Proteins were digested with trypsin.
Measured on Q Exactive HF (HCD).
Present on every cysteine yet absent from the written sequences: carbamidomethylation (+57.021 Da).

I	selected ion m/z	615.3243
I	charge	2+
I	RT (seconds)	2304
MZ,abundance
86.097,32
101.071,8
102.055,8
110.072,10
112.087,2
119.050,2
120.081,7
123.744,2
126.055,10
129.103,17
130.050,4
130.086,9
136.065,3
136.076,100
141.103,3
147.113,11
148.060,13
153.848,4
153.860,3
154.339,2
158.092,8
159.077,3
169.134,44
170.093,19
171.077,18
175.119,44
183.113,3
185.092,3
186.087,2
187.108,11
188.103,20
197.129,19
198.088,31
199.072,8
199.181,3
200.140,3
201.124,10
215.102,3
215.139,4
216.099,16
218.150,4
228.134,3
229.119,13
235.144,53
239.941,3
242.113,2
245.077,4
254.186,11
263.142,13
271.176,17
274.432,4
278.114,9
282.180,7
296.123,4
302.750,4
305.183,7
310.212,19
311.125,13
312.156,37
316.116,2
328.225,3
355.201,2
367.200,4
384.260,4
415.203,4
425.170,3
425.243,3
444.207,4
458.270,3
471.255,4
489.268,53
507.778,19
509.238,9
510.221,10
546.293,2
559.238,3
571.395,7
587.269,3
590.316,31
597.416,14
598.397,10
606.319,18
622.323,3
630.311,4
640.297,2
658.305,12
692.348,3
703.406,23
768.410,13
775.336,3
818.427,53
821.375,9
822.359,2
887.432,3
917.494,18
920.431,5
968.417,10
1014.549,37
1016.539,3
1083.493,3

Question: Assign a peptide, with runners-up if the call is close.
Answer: QSPVDITPSSAK
Probability: 99%
Next best: none

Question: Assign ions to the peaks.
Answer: L/I immonium (86.097) | a1 (101.071) | y1-H2O (129.103) | y1-NH3 (130.086) | y1 (147.113) | a2 (188.103) | b2-H2O (198.088) | b2-NH3 (199.072) | y2-H2O (200.140) | y2-NH3 (201.124) | b2 (216.099) | y2 (218.150) | b3-NH3 (296.123) | y3 (305.183) | internal-PVD (312.156) | internal-PVDI (425.243) | y5-H2O (471.255) | y5 (489.268) | y10(2+) (507.778) | b5-H2O (509.238) | b5-NH3 (510.221) | y6 (590.316) | p-H2O(2+) (606.319) | b6-H2O (622.323) | y7 (703.406) | y8 (818.427) | y9 (917.494) | y10 (1014.549)

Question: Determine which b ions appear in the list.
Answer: b2.

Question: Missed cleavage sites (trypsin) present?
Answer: There are none.

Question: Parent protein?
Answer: Carbonic anhydrase (CAH1, Q9V396), residues 28 to 39.